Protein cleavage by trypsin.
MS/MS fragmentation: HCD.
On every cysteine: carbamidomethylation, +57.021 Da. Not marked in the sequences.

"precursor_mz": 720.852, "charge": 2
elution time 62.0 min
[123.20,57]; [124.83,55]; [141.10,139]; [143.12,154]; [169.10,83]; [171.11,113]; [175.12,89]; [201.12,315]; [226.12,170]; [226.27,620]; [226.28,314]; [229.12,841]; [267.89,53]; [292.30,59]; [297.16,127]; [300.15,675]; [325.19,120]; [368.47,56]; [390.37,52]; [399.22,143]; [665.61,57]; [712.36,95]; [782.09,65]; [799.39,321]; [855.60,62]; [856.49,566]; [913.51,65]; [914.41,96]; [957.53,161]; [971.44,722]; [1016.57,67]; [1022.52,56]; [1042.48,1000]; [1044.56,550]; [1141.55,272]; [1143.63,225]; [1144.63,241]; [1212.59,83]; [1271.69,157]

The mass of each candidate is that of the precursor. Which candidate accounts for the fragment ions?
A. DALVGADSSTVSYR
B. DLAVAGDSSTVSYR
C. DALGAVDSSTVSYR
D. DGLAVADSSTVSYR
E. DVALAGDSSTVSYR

Answer: B
Count the b and y ions that match: 8 for A, 11 for B, 6 for C, 4 for D and 7 for E.

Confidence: 99%
Fragment matches: 1042.48 (y10), 229.12 (b2), 971.44 (y9), 300.15 (b3), 799.39 (y7), 201.12 (a2), 1141.55 (y11), 143.12 (internal AV-CO), 399.22 (b4), 171.11 (internal AV), 914.41 (y8), 712.36 (y6), 175.12 (y1), 1212.59 (y12)